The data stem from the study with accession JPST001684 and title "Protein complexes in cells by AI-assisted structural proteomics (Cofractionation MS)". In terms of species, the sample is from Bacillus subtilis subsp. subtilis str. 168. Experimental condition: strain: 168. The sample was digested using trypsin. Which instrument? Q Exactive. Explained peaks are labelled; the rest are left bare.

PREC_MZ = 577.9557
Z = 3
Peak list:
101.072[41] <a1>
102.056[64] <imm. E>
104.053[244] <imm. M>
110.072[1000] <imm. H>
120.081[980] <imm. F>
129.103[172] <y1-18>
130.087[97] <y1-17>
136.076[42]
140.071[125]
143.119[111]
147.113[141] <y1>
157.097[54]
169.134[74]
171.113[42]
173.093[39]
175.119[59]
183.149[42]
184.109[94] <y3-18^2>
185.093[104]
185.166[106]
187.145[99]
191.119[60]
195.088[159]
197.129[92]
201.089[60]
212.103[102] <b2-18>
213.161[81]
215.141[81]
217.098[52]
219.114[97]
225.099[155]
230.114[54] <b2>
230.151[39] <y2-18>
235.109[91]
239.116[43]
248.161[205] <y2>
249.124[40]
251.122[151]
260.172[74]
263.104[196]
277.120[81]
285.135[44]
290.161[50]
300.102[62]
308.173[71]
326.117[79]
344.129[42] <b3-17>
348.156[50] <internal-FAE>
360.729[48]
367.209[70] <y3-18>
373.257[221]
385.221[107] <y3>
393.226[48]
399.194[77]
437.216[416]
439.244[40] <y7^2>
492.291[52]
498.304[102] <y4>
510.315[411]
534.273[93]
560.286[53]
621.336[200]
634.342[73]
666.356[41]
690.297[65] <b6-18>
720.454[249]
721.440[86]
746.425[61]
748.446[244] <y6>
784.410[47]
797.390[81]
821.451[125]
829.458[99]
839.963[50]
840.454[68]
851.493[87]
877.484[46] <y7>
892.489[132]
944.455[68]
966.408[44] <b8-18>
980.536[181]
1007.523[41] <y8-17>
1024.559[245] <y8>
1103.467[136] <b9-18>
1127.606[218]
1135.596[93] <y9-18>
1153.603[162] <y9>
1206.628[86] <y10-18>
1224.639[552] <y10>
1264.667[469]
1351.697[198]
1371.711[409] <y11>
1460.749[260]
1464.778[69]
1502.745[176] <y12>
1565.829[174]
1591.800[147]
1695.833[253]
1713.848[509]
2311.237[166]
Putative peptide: QTMFAEFEHLIHTK
Conf.: 99%
Error: +0.1 ppm | Bond coverage: 11 of 13 | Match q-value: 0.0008 | From protein: Oligopeptidase PepF (pepF, O31605) | Protein positions: 526-539 | Taxon: Bacillus subtilis | Residues the ladder does not order: Q1-T2, H9-L10